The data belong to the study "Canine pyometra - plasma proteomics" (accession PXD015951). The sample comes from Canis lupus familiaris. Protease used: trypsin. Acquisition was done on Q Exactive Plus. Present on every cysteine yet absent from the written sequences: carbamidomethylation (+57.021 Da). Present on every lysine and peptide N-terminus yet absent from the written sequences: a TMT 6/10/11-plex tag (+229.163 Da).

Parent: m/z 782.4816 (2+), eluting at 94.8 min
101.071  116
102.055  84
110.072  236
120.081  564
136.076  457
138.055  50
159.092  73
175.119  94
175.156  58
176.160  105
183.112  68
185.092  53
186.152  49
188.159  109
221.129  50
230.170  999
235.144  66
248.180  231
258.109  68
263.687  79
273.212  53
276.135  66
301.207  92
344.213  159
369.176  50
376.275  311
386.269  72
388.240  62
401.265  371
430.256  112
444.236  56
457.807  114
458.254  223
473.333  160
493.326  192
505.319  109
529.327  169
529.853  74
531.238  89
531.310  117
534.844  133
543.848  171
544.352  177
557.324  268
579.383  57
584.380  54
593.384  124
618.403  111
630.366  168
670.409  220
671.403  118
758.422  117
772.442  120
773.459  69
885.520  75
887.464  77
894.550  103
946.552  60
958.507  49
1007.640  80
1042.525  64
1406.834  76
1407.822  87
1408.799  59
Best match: NNVILYLEK [0.99]
Formula: C67[13C]8H124N14[15N]2O19; Monoisotopic mass: 1562.9438 Da; Matched intensity: 38%; Backbone bonds with an ion: 7 of 8; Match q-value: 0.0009; Organism: Canis lupus
Peak identities:
101.071  116 "?"
102.055  84 "imm. E"
110.072  236 "?"
120.081  564 "?"
136.076  457 "imm. Y"
138.055  50 "?"
159.092  73 "?"
175.119  94 "?"
175.156  58 "?"
176.160  105 "?"
183.112  68 "?"
185.092  53 "?"
186.152  49 "?"
188.159  109 "?"
221.129  50 "?"
230.170  999 "intact tag"
235.144  66 "?"
248.180  231 "?"
258.109  68 "?"
263.687  79 "?"
273.212  53 "?"
276.135  66 "?"
301.207  92 "?"
344.213  159 "b1"
369.176  50 "?"
376.275  311 "y1"
386.269  72 "?"
388.240  62 "?"
401.265  371 "?"
430.256  112 "?"
444.236  56 "?"
457.807  114 "?"
458.254  223 "b2"
473.333  160 "?"
493.326  192 "?"
505.319  109 "y2"
529.327  169 "a3"
529.853  74 "?"
531.238  89 "?"
531.310  117 "?"
534.844  133 "?"
543.848  171 "?"
544.352  177 "?"
557.324  268 "b3"
579.383  57 "?"
584.380  54 "?"
593.384  124 "?"
618.403  111 "y3"
630.366  168 "?"
670.409  220 "b4"
671.403  118 "?"
758.422  117 "?"
772.442  120 "?"
773.459  69 "?"
885.520  75 "?"
887.464  77 "?"
894.550  103 "y5"
946.552  60 "b6"
958.507  49 "?"
1007.640  80 "y6"
1042.525  64 "?"
1406.834  76 "?"
1407.822  87 "?"
1408.799  59 "?"